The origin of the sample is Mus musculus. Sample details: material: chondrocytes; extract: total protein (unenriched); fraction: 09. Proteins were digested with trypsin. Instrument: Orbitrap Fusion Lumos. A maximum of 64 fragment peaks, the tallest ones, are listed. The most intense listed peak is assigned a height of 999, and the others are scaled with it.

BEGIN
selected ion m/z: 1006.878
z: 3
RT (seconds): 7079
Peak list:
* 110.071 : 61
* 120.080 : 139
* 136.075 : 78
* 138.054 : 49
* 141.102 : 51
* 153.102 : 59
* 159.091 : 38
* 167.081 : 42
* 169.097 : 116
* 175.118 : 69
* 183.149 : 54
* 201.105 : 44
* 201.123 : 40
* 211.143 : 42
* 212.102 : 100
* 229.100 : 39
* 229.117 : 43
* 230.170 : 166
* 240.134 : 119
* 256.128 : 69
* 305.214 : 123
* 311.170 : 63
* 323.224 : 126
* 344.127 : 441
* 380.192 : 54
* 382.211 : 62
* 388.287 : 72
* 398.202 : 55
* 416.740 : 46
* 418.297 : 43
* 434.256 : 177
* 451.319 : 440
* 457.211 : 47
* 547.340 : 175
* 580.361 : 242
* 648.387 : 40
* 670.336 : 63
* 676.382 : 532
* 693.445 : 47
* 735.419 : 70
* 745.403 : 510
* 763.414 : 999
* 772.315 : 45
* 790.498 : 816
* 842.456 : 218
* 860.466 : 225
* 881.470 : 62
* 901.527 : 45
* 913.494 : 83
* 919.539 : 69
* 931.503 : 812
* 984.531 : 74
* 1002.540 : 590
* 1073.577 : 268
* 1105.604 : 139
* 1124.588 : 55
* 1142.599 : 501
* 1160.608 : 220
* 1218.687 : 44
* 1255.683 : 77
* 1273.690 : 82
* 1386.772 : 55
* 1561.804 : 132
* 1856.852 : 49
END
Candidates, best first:
- [+304.2071]-ELESPAAASLLAPMDLGEEPLEK[+304.2071]	firm
Mods: a TMTpro tag on the N-terminus and a TMTpro tag on K23
Intensity explained: 86%
Cleavages seen: 19 of 22
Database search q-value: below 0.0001
Measured neutral mass: 3017.612 Da
Order taken from the database: P13-D15, G17-E18
Explained peaks: 141.102 internal-PA-CO, 169.097 internal-PA, 183.149 internal-PL-CO, 201.105 internal-PM-CO, 201.123 internal-SL, 211.143 internal-PL, 229.100 internal-PM, 229.117 internal-DL, 240.134 internal-PAA, 256.128 internal-SPA, 305.214 tag ion, 311.170 internal-PAAA, 344.127 internal-PMD, 398.202 internal-PAAAS, 434.256 b_1, 451.319 y_1, 457.211 internal-PMDL, 547.340 b_2, 580.361 y_2, 648.387 a_3, 676.382 b_3, 693.445 y_3, 735.419 a_4, 745.403 b_4-H2O, 763.414 b_4, 790.498 y_4, 842.456 b_5-H2O, 860.466 b_5, 901.527 y_5-H2O, 913.494 b_6-H2O, 919.539 y_5, 931.503 b_6, 984.531 b_7-H2O, 1002.540 b_7, 1073.577 b_8, 1105.604 y_7, 1142.599 b_9-H2O, 1160.608 b_9, 1218.687 y_8, 1255.683 b_10-H2O, 1273.690 b_10, 1386.772 b_11, 1561.804 y_11